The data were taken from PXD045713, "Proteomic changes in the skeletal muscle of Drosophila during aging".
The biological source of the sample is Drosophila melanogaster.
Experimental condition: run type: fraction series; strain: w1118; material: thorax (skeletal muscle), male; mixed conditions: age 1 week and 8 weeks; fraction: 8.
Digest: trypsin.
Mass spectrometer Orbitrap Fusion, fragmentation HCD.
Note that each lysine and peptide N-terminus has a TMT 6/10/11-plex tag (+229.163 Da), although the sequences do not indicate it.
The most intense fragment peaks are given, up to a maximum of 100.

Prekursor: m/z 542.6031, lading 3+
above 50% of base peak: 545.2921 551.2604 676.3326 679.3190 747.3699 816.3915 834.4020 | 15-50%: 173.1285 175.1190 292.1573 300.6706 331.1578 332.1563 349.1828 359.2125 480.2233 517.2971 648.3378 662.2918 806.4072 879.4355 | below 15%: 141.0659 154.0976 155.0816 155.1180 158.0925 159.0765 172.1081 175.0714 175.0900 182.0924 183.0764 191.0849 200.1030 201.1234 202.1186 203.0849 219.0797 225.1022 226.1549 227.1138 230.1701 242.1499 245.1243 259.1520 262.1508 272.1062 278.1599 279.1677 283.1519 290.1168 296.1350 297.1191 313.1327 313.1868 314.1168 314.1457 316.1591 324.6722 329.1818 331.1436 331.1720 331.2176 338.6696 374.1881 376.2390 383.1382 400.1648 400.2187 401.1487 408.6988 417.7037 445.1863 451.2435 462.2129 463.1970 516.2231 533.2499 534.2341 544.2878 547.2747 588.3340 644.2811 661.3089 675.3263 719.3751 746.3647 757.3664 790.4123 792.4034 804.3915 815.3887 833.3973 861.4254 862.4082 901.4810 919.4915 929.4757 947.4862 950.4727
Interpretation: EWMASIQAMSSR (99%)
PTMs: only the fixed ones | Theoretical neutral mass: 1624.7904 Da | Intensity explained: 86% | From protein: Aspartate aminotransferase, cytoplasmic (Got1, Q8IHB4) | Protein's organism: Drosophila melanogaster | Precursor neutral mass: 1624.787 Da
Assignments:
b3: 676.3326
y6: 679.3190
y5: 551.2604
b4: 747.3699
b5-H2O: 816.3915
b5: 834.4020
b2: 545.2921
b1: 359.2125
y4: 480.2233
y6-NH3: 662.2918
y3: 349.1828
y1: 175.1190
a5: 806.4072
internal SI-CO: 173.1285
a3: 648.3378
y3-NH3: 332.1563
y6-H2O++: 331.1578
a2: 517.2971
y8: 879.4355
y6-H2O: 661.3089
y2-NH3: 245.1243
tag ion: 230.1701
y7: 792.4034
y1-NH3: 158.0925
a4: 719.3751
a1: 331.2176
y2: 262.1508
internal QA: 200.1030
y4-NH3: 463.1970
b6-H2O: 929.4757
internal IQ: 242.1499
y9: 950.4727
internal MA-CO: 175.0900
internal MA: 203.0849
b6: 947.4862
internal QAM: 331.1436
y5-H2O: 533.2499
internal QA-CO: 172.1081
y4-H2O: 462.2129
a6: 919.4915
y5-NH3: 534.2341
internal SI: 201.1234
internal SS: 175.0714
internal AS-H2O: 141.0659
internal MAS-H2O: 272.1062
y8-NH3: 862.4082
y3-H2O: 331.1720
internal MS: 219.0797
internal MAS: 290.1168
internal SIQ: 329.1818
internal MS-CO: 191.0849
internal IQA: 313.1868
internal ASIQ: 400.2187
internal AS: 159.0765
y8-H2O: 861.4254